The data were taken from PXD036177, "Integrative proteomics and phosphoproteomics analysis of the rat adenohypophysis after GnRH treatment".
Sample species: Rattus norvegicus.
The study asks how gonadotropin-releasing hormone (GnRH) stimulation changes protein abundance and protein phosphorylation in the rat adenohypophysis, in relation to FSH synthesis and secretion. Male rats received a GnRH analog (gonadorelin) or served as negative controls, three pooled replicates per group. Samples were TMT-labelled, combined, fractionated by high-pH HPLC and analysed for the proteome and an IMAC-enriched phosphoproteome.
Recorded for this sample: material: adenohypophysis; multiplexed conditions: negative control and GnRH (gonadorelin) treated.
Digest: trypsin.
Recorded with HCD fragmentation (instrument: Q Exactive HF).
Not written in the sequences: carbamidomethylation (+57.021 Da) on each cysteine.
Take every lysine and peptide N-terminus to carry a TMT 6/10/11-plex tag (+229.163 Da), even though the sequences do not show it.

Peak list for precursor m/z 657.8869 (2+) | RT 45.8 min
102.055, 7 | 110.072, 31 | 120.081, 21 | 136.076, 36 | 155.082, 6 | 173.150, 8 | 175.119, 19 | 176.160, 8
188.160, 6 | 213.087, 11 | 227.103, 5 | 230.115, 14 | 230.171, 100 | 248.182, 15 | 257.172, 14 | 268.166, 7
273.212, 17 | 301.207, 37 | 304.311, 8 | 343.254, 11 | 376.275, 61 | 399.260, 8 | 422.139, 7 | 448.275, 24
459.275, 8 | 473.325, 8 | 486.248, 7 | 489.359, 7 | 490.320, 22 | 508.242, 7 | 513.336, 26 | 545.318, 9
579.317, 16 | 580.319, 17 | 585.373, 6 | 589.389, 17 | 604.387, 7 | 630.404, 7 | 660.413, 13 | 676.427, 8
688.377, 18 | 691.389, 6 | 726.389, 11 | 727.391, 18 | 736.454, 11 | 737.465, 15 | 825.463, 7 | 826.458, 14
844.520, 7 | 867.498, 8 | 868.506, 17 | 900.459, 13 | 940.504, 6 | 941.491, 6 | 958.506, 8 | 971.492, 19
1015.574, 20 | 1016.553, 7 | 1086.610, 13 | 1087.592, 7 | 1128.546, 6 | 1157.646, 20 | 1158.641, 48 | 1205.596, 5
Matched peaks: 376.275 [y1], 490.320 [y2], 589.389 [y3], 736.454 [y4], 867.498 [y5], 301.207 [b1], 448.275 [b2], 579.317 [b3], 726.389 [b4], 825.463 [b5], 273.212 [a1], 120.081 [immonium F], 230.171 [cleaved tag]
Top candidate: AFMFVNK, secure
Mods: only the fixed ones
Calculated mass: 1313.7572 Da
Precursor error: +1.6 ppm
Bond coverage: 6 of 6
Precursor neutral mass: 1313.759 Da